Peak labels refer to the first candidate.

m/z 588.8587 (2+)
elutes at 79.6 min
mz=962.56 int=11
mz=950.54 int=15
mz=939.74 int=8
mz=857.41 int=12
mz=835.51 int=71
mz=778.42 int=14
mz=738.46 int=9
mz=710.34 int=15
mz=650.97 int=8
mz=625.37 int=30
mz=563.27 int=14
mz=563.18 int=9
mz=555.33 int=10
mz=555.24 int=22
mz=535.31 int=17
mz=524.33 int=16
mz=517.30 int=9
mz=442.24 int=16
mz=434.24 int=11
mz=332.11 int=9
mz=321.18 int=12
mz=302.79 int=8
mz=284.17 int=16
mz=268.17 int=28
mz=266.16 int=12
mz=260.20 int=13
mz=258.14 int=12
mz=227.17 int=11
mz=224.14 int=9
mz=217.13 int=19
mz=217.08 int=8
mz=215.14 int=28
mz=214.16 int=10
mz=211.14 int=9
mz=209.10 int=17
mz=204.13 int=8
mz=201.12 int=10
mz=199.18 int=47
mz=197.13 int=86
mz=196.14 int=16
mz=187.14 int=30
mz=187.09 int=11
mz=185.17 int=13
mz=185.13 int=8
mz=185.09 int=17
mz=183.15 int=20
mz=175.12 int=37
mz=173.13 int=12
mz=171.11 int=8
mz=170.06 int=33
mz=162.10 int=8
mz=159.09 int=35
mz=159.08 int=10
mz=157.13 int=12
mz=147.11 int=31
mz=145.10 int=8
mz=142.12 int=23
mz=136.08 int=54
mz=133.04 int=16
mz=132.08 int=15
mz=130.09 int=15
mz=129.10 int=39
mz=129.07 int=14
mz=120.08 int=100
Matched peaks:
175.12: y1
524.33: y4
625.37: y5
738.46: y6
835.51: y7
950.54: y8
227.17: b2
199.18: a2
Peptide candidates:
#1 IIDPLTHLVR	0.99
Elemental formula: C54H93N15O14; Calculated mass: 1175.7026 Da; Intensity explained: 19%; Species: Proteus mirabilis; Residues whose order the peaks leave open: H7-V9

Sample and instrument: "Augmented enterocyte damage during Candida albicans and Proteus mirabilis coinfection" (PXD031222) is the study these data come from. The study covers Candida albicans and Proteus mirabilis HI4320. The sample: strain: HI4320; medium: KBM cell culture medium; treatment: none (unconditioned medium); time: 5 h. The proteins underwent trypsin digestion. Data acquired on Q Exactive HF.